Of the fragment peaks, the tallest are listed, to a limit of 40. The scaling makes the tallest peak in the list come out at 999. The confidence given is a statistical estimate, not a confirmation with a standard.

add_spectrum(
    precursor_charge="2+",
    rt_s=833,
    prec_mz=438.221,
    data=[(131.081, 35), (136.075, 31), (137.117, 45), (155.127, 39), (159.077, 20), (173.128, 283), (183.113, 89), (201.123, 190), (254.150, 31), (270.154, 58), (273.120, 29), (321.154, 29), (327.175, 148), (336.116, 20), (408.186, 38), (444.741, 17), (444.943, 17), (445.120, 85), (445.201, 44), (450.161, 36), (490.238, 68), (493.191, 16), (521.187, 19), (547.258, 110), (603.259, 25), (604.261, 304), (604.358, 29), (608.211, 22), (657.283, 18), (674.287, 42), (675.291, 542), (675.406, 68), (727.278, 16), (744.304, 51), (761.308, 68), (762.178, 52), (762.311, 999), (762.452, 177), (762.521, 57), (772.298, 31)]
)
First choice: ISAGGYGDK(+8.01)
Confidence: high, 99%
Not ruled out: -
Modified residues: a heavy SILAC label on K9
Calculated monoisotopic mass: 874.4276 Da
Matched intensity: 28%
Bonds covered: 6 of 8
Protein: Transcriptional regulatory protein RcsB (rcsB, P69409)
Residues: 141-149
Species: Escherichia coli
Peak labels: a2 173.13; b2 201.12; y3 327.18; y5 547.26; b2-H2O 183.11; y4 490.24; y2 270.15; y1-H2O 137.12; y1 155.13; b3-H2O 254.15; imm(Y) 136.08; SAGG internal 273.12; YGD internal 336.12

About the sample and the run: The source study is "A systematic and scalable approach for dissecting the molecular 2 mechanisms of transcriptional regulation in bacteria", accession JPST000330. The sample was sourced from Escherichia coli. SILAC-labelled E. coli lysates were enriched for proteins binding immobilised promoter DNA versus scrambled DNA, digested and analysed by LC-MS/MS on an LTQ Orbitrap Elite. Peptides were generated by digestion with trypsin. Instrument: LTQ Orbitrap Elite; fragmentation: HCD.